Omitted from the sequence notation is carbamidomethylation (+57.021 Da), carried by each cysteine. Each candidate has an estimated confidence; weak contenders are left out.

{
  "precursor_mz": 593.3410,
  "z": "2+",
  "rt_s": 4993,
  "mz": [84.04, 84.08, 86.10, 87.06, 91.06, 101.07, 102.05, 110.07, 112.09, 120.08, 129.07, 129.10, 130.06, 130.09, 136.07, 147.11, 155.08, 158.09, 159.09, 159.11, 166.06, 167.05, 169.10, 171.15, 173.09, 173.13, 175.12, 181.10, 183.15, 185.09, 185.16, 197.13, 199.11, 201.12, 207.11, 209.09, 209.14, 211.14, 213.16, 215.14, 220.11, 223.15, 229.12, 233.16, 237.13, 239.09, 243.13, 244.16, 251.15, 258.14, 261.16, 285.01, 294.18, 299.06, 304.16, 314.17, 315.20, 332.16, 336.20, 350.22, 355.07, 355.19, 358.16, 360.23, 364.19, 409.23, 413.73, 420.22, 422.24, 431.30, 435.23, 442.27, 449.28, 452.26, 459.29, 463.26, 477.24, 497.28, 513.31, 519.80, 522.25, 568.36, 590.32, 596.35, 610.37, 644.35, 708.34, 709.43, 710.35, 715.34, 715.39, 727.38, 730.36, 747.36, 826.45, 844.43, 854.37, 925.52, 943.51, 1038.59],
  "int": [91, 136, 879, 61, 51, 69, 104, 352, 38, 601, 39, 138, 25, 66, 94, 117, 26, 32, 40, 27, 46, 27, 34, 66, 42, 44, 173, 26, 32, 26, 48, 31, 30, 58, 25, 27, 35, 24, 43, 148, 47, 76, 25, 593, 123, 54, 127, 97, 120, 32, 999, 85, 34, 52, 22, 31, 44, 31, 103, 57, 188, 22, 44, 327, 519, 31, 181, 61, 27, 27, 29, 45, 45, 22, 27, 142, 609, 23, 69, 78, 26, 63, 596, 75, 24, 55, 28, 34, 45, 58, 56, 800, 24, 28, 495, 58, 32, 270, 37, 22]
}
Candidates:
1. FLVVHLGGTSR 99%
Modified residues: none
Elemental formula: C54H88N16O14
Calculated monoisotopic mass: 1184.6666 Da
Share of listed intensity explained: 72%
Bond coverage: 8 of 10
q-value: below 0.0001
Protein: Scinderin like a (scinla, A0A671V506)
Residues: 486-496
Protein's organism: Sparus aurata
Neutral mass: 1184.667 Da
Order not fixed by the main ion series: G8-S10
Fragment matches:
261.16: b2
86.10: immonium L/I
727.38: y7
477.24: y5
120.08: immonium F
590.32: y6
233.16: a2
364.19: y7 2+
826.45: y8
110.07: immonium H
360.23: b3
925.52: y9
413.73: y8 2+
175.12: y1
463.26: y9 2+
237.13: int. VH
251.15: int. HL
336.20: int. VVH
519.80: y10 2+
223.15: int. HL-CO
596.35: b5
568.36: a5
420.22: y4
350.22: int. VHL
185.16: int. LV-CO
449.28: int. LVVH
710.35: y7-NH3
213.16: int. LV
112.09: immonium R-NH3
209.14: int. VH-CO
709.43: b6
158.09: y1-NH3
431.30: a4
459.29: b4
355.19: y7-H2O 2+
1038.59: y10

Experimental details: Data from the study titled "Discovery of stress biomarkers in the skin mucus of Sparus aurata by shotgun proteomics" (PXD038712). Sample organism: Sparus aurata. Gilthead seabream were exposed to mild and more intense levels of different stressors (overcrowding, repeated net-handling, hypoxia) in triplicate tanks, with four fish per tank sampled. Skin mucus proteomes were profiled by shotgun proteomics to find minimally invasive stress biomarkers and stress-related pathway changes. Experimental condition: material: skin mucus; treatment: hypoxia. Protein digestion was performed with trypsin. Spectra from Q Exactive.